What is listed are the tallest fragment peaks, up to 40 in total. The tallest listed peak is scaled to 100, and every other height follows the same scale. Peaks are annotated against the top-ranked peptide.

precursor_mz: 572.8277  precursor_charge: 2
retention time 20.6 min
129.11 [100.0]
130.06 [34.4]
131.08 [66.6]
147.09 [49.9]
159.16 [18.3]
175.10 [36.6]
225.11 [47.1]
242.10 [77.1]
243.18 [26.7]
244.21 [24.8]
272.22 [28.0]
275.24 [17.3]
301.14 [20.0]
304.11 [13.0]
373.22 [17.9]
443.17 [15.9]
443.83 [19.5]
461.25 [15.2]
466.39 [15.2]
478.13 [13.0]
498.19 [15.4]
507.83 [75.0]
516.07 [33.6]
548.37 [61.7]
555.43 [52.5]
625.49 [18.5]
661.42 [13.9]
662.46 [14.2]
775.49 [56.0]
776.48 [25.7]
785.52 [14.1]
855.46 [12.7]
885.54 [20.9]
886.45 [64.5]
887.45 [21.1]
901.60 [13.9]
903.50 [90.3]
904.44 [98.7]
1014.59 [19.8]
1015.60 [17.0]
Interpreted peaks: y1-H2O = 129.11; y1 = 147.09; imm(W) = 159.16; b2-NH3 = 225.11; b2 = 242.10; y2 = 275.24; y3 = 461.25; y4 = 548.37; y5 = 661.42; y6 = 775.49; y6 iso1 = 776.48; y7-H2O = 885.54; y7 = 903.50; y8-NH3 = 1014.59
Proposed peptides:
#1 LQQNISWKK (99%)
PTMs: none
Chemical formula: C52H85N15O14
Monoisotopic mass: 1143.6400 Da
Explained intensity: 44%
Bond coverage: 7 of 8
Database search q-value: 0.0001
Species: Homo sapiens
Precursor neutral mass: 1143.641 Da
Residues whose order the peaks leave open: L1-Q2

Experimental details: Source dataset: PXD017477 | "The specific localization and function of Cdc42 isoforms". In terms of species, the sample is from Homo sapiens. The enzyme used for digestion was trypsin. The measurements used Orbitrap Fusion as the mass spectrometer and HCD for fragmentation. Expect fragment mass errors of up to 0.5 m/z.